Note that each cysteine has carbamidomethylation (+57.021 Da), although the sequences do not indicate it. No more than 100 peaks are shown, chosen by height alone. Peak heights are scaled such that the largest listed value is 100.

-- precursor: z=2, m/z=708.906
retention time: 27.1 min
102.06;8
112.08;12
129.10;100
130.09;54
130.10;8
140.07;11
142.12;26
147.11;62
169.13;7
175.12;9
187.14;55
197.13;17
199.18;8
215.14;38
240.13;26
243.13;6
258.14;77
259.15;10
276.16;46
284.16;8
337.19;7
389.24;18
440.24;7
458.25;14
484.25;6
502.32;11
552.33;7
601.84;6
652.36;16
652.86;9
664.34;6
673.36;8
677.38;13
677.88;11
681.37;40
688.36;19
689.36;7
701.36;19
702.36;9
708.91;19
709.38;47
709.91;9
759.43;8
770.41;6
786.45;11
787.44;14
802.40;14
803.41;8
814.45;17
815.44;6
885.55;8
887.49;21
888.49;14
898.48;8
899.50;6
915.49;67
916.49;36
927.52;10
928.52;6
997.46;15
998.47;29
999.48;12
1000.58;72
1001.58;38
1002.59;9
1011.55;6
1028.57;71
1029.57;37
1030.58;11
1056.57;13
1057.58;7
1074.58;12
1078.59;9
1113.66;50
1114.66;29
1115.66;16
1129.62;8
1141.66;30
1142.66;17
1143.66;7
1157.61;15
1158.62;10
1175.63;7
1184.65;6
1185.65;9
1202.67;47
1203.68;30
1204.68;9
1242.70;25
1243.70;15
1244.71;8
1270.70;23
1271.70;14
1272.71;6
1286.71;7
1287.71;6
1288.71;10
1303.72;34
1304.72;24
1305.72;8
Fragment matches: 147.11 -> y_1+ | 276.16 -> y_2+ | 389.24 -> y_3+ | 502.32 -> y_4+ | 885.55 -> y_7+ | 1202.67 -> y_10+ | 601.84 -> y_10++ | 1303.72 -> y_11+ | 652.36 -> y_11++ | 215.14 -> b_2+ | 688.36 -> b_6+ | 787.44 -> b_7+ | 915.49 -> b_8+ | 458.25 -> b_8++ | 1028.57 -> b_9+ | 1141.66 -> b_10+ | 1270.70 -> b_11+ | 129.10 -> y_1-H2O+ | 130.09 -> y_1-NH3+ | 258.14 -> y_2-H2O+ | 1185.65 -> y_10-NH3+ | 1286.71 -> y_11-NH3+ | 197.13 -> b_2-H2O+ | 284.16 -> b_3-H2O+ | 770.41 -> b_7-NH3+ | 1011.55 -> b_9-NH3+ | 187.14 -> a_2+ | 759.43 -> a_7+ | 887.49 -> a_8+ | 1000.58 -> a_9+ | 1113.66 -> a_10+ | 1242.70 -> a_11+ | 708.91 -> precursor++ | 243.13 -> int(LE) | 102.06 -> imm E | 130.10 -> y_1-H2O+ 13C | 259.15 -> y_2-H2O+ 13C | 652.86 -> y_11++ 13C | 888.49 -> a_8+ 13C | 916.49 -> b_8+ 13C | 1001.58 -> a_9+ 13C | 1002.59 -> a_9+ 13C2 | 1029.57 -> b_9+ 13C | 1030.58 -> b_9+ 13C2 | 1114.66 -> a_10+ 13C | 1115.66 -> a_10+ 13C2 | 1142.66 -> b_10+ 13C | 1143.66 -> b_10+ 13C2 | 1203.68 -> y_10+ 13C | 1204.68 -> y_10+ 13C2 | 1243.70 -> a_11+ 13C | 1244.71 -> a_11+ 13C2 | 1271.70 -> b_11+ 13C | 1272.71 -> b_11+ 13C2 | 1287.71 -> y_11-NH3+ 13C | 1304.72 -> y_11+ 13C | 1305.72 -> y_11+ 13C2
Putative peptide: ITSTERVQLLEK, confident
Chemical formula: C61H109N17O21; Monoisotopic mass: 1415.7984 Da; Explained intensity: 73%; Bond coverage: 9 of 11; Precursor neutral mass: 1415.797 Da; Residues the ladder does not order: S3-E5

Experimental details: Sample details: run type: standard. Dissociation method: HCD. The sample consists of synthetic peptides.